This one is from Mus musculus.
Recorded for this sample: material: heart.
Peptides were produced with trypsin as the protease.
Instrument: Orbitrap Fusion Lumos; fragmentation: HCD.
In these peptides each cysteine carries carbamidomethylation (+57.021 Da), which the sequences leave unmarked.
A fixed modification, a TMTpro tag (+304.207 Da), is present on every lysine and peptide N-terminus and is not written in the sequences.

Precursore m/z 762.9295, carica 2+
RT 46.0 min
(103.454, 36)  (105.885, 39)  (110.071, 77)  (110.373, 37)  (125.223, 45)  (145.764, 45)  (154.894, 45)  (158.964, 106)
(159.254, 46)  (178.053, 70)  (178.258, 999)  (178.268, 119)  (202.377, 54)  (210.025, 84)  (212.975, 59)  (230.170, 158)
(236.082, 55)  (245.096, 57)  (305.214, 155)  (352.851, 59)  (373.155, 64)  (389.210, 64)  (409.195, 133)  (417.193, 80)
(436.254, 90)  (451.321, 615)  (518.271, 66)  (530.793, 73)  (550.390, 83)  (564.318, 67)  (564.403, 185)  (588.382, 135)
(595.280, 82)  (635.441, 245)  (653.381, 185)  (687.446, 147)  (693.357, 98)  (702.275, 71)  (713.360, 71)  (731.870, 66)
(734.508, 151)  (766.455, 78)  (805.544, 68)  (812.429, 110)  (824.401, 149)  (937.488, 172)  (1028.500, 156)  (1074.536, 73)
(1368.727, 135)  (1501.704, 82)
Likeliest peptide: MQEMLHK
Confidence: confident, 99%
Lower-ranked matches: none close
Elemental formula: C54[13C]14H115N13[15N]4O17S2; Theoretical neutral mass: 1523.8449 Da; Mass error: -0.3 ppm; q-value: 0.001; Protein match: Septin-4 (Septin4, P28661); Organism: Mus musculus; Order taken from the database: none
Fragment assignments:
(103.454, 36)(none)  (105.885, 39)(none)  (110.071, 77)(imm(H))  (110.373, 37)(none)  (125.223, 45)(none)  (145.764, 45)(none)  (154.894, 45)(none)  (158.964, 106)(none)
(159.254, 46)(none)  (178.053, 70)(none)  (178.258, 999)(none)  (178.268, 119)(none)  (202.377, 54)(none)  (210.025, 84)(none)  (212.975, 59)(none)  (230.170, 158)(none)
(236.082, 55)(none)  (245.096, 57)(none)  (305.214, 155)(tag ion)  (352.851, 59)(none)  (373.155, 64)(none)  (389.210, 64)(none)  (409.195, 133)(none)  (417.193, 80)(none)
(436.254, 90)(b1)  (451.321, 615)(y1)  (518.271, 66)(none)  (530.793, 73)(none)  (550.390, 83)(none)  (564.318, 67)(b2)  (564.403, 185)(none)  (588.382, 135)(y2)
(595.280, 82)(none)  (635.441, 245)(none)  (653.381, 185)(none)  (687.446, 147)(none)  (693.357, 98)(b3)  (702.275, 71)(none)  (713.360, 71)(none)  (731.870, 66)(none)
(734.508, 151)(none)  (766.455, 78)(none)  (805.544, 68)(none)  (812.429, 110)(none)  (824.401, 149)(b4)  (937.488, 172)(b5)  (1028.500, 156)(none)  (1074.536, 73)(b6)
(1368.727, 135)(none)  (1501.704, 82)(none)